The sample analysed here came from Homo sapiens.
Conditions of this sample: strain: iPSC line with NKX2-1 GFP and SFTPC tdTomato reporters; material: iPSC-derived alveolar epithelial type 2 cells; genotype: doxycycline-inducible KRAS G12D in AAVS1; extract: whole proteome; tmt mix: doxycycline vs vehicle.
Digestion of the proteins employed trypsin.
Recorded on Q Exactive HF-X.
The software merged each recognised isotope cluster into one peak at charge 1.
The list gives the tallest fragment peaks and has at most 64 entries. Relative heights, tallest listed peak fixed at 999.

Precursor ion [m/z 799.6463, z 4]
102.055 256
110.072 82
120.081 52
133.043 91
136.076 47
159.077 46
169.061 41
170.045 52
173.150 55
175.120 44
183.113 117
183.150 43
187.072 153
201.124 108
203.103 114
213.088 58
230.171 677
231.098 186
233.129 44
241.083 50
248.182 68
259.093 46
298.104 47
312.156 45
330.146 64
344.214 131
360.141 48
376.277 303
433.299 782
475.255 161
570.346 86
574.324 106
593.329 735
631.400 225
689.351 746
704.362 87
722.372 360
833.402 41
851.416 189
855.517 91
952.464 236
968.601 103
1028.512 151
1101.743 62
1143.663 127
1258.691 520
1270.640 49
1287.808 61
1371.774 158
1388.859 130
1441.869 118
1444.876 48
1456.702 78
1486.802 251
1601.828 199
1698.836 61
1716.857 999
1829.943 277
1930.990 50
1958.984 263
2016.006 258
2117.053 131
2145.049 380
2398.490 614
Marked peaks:
376.277	y1 +K(+229.16)
433.299	y2 +G
593.329	y3 +C(+57.02)
722.372	y4 +E
851.416	y5 +E
952.464	y6 +T
344.214	b1 +(+229.16)-N
475.255	b2 +M
574.324	b3 +V
689.351	b4 +D
1143.663	b6 +PK(+229.16)
1258.691	b7 +D
1371.774	b8 +I
1486.802	b9 +D
1601.828	b10 +D
1716.857	b11 +D
1829.943	b12 +L
1958.984	b13 +E
2016.006	b14 +G
2145.049	b15 +E
704.362	y4-H2O
833.402	y5-H2O
1698.836	b11-H2O
1930.990	a13
2117.053	a15
159.077	int. EG-CO
169.061	int. EG-H2O
183.113	int. VT-H2O
187.072	int. EG
201.124	int. VT
203.103	int. TE-CO
213.088	int. DP
231.098	int. TE
241.083	int. EE-H2O
259.093	int. EE
312.156	int. VDP
360.141	int. TEE
570.346	int. DPK(+229.16)
102.055	imm(E)
133.043	imm(C(cam))
230.171	whole tag
Suggested sequence: (+229.16)-NMVDPK(+229.16)DIDDDLEGEVTEEC(+57.02)GK(+229.16)
Estimated confidence: firm
Chemical formula: C125[13C]12H222N29[15N]3O50S2 | Precursor mass error: -0.2 ppm | Protein's organism: Homo sapiens | Measured neutral mass: 3194.556 Da | Residues the ladder does not order: P5-K6